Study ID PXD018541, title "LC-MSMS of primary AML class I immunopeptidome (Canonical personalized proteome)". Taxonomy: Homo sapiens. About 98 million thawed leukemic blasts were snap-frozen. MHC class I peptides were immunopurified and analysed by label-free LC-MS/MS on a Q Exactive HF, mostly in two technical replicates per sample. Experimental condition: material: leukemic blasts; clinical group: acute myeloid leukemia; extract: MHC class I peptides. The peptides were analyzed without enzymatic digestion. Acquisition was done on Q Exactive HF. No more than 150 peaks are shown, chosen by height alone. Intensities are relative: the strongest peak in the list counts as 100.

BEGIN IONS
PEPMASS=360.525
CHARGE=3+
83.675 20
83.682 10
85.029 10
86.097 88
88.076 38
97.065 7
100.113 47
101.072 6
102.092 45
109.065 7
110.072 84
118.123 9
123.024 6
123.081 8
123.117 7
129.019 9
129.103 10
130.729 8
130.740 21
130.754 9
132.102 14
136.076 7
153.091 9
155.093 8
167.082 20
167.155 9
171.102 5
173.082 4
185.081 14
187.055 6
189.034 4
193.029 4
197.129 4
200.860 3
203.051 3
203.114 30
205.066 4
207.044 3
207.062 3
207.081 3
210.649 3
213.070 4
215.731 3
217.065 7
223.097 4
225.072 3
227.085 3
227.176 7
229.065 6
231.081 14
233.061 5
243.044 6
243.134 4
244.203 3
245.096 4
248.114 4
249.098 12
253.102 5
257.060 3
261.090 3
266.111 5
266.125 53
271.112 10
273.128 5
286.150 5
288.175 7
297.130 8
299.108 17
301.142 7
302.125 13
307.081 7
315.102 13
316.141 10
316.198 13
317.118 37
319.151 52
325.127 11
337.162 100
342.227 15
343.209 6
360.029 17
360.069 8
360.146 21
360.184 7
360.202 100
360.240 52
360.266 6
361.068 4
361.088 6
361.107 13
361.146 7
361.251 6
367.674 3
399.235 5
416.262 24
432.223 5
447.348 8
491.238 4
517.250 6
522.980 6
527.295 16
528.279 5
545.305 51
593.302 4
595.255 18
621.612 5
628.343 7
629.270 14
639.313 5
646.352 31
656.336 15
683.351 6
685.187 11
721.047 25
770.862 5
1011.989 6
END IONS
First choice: HQAPTERQL (very high, 99%)
Calculated mass: 1078.5520 Da
Backbone bonds with an ion: 6 of 8
Protein: Histone acetyltransferase KAT7 (KAT7, O95251)
Taxon: Homo sapiens
Order not fixed by the main ion series: H1-Q2, R7-Q8
Fragment ions:
y1 +L 132.102
y3 +RQ 416.262
y4 +E 545.305
y5 +T 646.352
b2 +HQ 266.125
b3 +A 337.162
y2-NH3 243.134
y3-NH3 399.235
y4-H2O 527.295
y4-NH3 528.279
y5-H2O 628.343
b2-H2O 248.114
b2-NH3 249.098
b3-H2O 319.151
b5-H2O 517.250
int. ER 286.150
immonium L/I 86.097
immonium Q 101.072
immonium H 110.072